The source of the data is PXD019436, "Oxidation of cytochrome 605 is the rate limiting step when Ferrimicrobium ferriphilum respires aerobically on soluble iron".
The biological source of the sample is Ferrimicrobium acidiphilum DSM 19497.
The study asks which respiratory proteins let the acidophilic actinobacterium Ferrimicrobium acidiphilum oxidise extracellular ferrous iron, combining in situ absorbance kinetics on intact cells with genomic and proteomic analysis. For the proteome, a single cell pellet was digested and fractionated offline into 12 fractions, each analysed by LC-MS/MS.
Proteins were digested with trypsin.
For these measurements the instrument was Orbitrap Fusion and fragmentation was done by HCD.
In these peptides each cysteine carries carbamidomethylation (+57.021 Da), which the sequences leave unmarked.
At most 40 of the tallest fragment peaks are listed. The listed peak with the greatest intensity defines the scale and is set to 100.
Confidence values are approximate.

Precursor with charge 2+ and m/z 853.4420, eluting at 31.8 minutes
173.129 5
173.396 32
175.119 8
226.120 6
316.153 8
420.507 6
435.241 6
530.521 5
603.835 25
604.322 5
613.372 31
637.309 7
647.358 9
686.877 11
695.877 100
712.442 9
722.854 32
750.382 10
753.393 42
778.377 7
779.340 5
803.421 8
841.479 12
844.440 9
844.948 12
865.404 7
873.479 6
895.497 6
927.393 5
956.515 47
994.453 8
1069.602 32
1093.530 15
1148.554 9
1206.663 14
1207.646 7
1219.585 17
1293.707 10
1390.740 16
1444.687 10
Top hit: TVDPSHLDEVPQ[+0.9840]IVR
Confidence: strong
Mods: deamidation on Q12 | Chemical formula: C74H120N20O26 | Theoretical neutral mass: 1704.8683 Da | Precursor error: +0.7 ppm | Bonds covered: 10 of 14 | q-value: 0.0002 | Protein: Ribosome hibernation promoting factor (hpf, A0A0D8FUW9) | Species: Ferrimicrobium acidiphilum | Observed mass: 1704.869 Da | Stretches of unproven order: T1-V2, P11-V14
Ions assigned:
- y1, 175.119
- y5, 613.372
- y6, 712.442
- y7, 841.479
- y8, 956.515
- y9, 1069.602
- y10, 1206.663
- y10(2+), 603.835
- y11, 1293.707
- y11(2+), 647.358
- y12, 1390.740
- y12(2+), 695.877
- y13(2+), 753.393
- b3, 316.153
- b6, 637.309
- b7, 750.382
- b8, 865.404
- b9, 994.453
- b10, 1093.530
- y12-18(2+), 686.877
- a2, 173.129
- prec-18(2+), 844.440
- prec-17(2+), 844.948
- int PSHL, 435.241